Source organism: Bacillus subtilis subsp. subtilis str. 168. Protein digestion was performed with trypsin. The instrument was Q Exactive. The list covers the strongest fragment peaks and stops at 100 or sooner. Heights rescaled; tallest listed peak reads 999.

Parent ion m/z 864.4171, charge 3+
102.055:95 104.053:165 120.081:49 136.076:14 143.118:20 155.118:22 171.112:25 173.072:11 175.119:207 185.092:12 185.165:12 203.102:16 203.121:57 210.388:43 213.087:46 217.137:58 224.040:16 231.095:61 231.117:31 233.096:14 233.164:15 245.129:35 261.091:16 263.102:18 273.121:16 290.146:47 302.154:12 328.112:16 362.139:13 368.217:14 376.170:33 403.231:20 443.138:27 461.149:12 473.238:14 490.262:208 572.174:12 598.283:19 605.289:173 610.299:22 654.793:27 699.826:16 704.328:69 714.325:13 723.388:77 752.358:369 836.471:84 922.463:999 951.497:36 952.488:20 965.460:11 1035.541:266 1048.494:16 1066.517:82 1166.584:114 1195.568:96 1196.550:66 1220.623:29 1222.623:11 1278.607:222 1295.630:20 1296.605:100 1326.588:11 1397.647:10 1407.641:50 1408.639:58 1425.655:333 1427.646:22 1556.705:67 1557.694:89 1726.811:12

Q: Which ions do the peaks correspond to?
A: 922.46: y8; 752.36: y6; 1425.66: b12; 1035.54: y9; 1278.61: b11-H2O; 490.26: y4; 175.12: y1; 605.29: y5; 104.05: imm(M); 1166.58: y10; 1296.61: b11; 1195.57: b10; 102.06: imm(E); 836.47: b7; 1066.52: b9; 723.39: b6; 704.33: b12-H2O 2+; 1556.71: b13; 1408.64: b12-H2O 13C; 203.12: a2; 1407.64: b12-H2O; 120.08: imm(F); 290.15: y2; 951.50: b8; 231.12: b2; 171.11: int. IG; 610.30: b5; 143.12: int. IG-CO; 1295.63: y11; 403.23: y3; 598.28: b10 2+; 263.10: int. FD; 261.09: int. EM; 273.12: y2-NH3; 233.10: int. EM-CO; 473.24: b4; 362.14: int. TEM; 302.15: int. MIG; 1726.81: b15; 461.15: int. DDET

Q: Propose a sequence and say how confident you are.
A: VMLEHLIDDETEMIGLFDSIDR
Match probability: 99%

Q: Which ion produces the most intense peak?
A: The ion at m/z 922.463 is y8, corresponding to the last 8 residues (GLFDSIDR), charge 1+.

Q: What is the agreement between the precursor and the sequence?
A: Theoretical m/z 864.4171; mass error 0.0 ppm.

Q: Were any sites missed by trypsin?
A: Missed sites: 0.

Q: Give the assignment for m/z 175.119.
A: The annotation at m/z 175.119 is y1, which stands for the last residue (R), charge 1+.